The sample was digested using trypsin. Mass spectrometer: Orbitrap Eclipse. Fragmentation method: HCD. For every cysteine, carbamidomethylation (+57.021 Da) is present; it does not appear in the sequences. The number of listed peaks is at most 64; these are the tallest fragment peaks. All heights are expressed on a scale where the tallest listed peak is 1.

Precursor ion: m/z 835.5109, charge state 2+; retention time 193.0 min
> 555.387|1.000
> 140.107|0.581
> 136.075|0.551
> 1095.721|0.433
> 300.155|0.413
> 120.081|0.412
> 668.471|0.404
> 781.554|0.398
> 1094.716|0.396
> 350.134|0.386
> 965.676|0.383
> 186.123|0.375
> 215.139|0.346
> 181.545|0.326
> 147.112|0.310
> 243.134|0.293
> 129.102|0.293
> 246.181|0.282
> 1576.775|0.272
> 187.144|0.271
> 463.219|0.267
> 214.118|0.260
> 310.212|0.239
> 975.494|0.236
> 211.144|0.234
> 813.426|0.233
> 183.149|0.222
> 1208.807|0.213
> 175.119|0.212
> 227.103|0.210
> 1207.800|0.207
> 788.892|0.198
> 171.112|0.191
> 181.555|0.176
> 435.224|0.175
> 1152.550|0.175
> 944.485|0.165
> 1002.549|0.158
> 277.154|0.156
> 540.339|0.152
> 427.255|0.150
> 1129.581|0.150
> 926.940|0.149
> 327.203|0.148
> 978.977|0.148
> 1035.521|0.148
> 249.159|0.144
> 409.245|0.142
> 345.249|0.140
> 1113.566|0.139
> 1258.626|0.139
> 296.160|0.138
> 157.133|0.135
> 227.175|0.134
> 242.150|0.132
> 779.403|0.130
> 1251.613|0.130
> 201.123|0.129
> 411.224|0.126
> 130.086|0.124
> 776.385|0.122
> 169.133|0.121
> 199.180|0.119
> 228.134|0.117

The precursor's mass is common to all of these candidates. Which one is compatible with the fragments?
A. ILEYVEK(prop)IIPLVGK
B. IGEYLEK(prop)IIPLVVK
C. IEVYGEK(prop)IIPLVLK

Selected: B, IGEYLEK(prop)IIPLVVK. Looking at matched b and y ions, we get 2 for A, 13 for B and 2 for C.

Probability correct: 90%
Peak identities:
| m/z | ion |
|---|---|
| 129.102 | y1-H2O |
| 130.086 | y1-NH3 |
| 136.075 | immonium Y |
| 147.112 | y1 |
| 171.112 | b2 |
| 246.181 | y2 |
| 300.155 | b3 |
| 310.212 | PLV internal |
| 345.249 | y3 |
| 350.134 | GEY internal |
| 409.245 | LEK(prop)-H2O internal |
| 427.255 | LEK(prop) internal |
| 435.224 | a4 |
| 463.219 | b4 |
| 540.339 | LEK(prop)I internal |
| 555.387 | y5 |
| 668.471 | y6 |
| 781.554 | y7 |
| 965.676 | y8 |
| 1002.549 | b8 |
| 1094.716 | y9 |
| 1095.721 | y9+i |
| 1207.800 | y10 |
| 1208.807 | y10+i |